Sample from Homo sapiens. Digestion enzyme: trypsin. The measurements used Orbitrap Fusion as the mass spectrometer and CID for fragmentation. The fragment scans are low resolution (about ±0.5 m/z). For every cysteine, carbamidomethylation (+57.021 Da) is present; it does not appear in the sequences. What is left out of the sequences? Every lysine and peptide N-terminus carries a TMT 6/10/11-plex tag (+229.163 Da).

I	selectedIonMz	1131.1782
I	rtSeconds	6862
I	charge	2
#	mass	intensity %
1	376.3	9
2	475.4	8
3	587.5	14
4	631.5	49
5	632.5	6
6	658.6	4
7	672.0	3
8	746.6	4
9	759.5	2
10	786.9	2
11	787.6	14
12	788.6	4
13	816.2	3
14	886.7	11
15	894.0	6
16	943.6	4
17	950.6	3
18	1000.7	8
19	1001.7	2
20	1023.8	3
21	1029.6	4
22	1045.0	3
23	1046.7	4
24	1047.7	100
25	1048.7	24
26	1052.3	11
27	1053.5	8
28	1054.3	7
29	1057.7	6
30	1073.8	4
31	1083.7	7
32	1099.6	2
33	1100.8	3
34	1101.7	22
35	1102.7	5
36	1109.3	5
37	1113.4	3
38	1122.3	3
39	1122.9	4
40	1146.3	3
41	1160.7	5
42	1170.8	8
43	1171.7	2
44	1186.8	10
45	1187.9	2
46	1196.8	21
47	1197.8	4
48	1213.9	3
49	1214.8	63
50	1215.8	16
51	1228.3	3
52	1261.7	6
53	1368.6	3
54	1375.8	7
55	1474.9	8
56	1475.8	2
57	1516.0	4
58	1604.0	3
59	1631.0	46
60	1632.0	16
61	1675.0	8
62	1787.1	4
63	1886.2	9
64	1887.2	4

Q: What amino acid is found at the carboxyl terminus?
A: K, that is, lysine.

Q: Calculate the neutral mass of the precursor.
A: Computed: 2260.342 Da. Method: (m/z − 1.00728) × 2.

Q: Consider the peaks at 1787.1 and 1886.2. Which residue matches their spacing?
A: They sit 99.1 apart, and that matches valine (V) (residue mass 99.1).

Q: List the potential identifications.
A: KAEVNTIPGFDGVVK (very high)

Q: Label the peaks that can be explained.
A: y1 = 376.3 | y2 = 475.4 | b1 = 587.5 | y4 = 631.5 | y4 M+1 = 632.5 | b2 = 658.6 | y5 = 746.6 | a3 = 759.5 | b3 = 787.6 | b3 M+1 = 788.6 | b4 = 886.7 | b14++ = 943.6 | y7 = 950.6 | b5 = 1000.7 | b5 M+1 = 1001.7 | y8-H2O = 1029.6 | y8 = 1047.7 | y8 M+1 = 1048.7 | a6 = 1073.8 | b6-H2O = 1083.7 | b6 = 1101.7 | b6 M+1 = 1102.7 | precursor-H2O++ = 1122.3 | y9 = 1160.7 | a7 = 1186.8 | b7-H2O = 1196.8 | b7 = 1214.8 | b7 M+1 = 1215.8 | y10 = 1261.7 | y11 = 1375.8 | y12 = 1474.9 | y12 M+1 = 1475.8 | b10 = 1516.0 | y13 = 1604.0 | b11 = 1631.0 | b11 M+1 = 1632.0 | y14 = 1675.0 | b13 = 1787.1 | b14 = 1886.2 | b14 M+1 = 1887.2